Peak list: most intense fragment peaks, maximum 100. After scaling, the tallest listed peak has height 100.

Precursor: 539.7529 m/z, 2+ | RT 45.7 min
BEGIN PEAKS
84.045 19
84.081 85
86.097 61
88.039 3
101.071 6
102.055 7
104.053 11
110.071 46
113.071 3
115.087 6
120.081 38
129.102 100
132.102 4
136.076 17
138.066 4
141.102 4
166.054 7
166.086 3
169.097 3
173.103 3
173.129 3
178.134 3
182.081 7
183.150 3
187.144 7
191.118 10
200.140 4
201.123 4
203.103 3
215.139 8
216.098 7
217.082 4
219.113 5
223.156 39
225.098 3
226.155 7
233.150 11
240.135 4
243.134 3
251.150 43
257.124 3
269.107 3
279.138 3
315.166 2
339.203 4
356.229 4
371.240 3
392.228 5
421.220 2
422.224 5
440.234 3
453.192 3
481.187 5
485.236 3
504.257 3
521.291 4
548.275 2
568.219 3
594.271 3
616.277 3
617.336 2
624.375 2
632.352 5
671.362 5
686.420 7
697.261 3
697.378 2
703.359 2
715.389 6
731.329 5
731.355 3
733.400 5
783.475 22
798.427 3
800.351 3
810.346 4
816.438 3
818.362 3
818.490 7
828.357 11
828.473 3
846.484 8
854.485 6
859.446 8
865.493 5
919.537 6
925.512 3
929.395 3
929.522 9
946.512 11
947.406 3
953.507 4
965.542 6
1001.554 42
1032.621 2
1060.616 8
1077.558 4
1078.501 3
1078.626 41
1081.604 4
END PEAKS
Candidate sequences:
- HLPDMHSEL	very high
Modifications: none
Elemental formula: C46H71N13O15S
Precursor mass error: -0.1 ppm
Bond coverage: 6 of 8
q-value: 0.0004
Source protein: E3 ubiquitin-protein ligase RNF6 (RNF6, Q9Y252)
Position in protein: 512-520
Protein's organism: Homo sapiens
Order taken from the database: H1-L2, P3-D4
Annotated peaks:
mz,ion
84.05,E-H2O immonium
86.10,L/I immonium
88.04,D immonium
102.06,E immonium
104.05,M immonium
110.07,H immonium
132.10,y1
223.16,a2
243.13,y2-H2O
251.15,b2
481.19,internal PDMH
485.24,y4
568.22,internal PDMHS
594.27,b5
616.28,y5
697.26,internal PDMHSE
731.33,b6
800.35,b7-H2O
810.35,y7-H2O
818.36,b7
828.36,y7
929.40,b8-H2O
947.41,b8
1078.50,parent

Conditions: The study covers Homo sapiens and Human immunodeficiency virus 1. Protease treatment was omitted before the peptides were measured. Analysis was carried out on Q Exactive HF.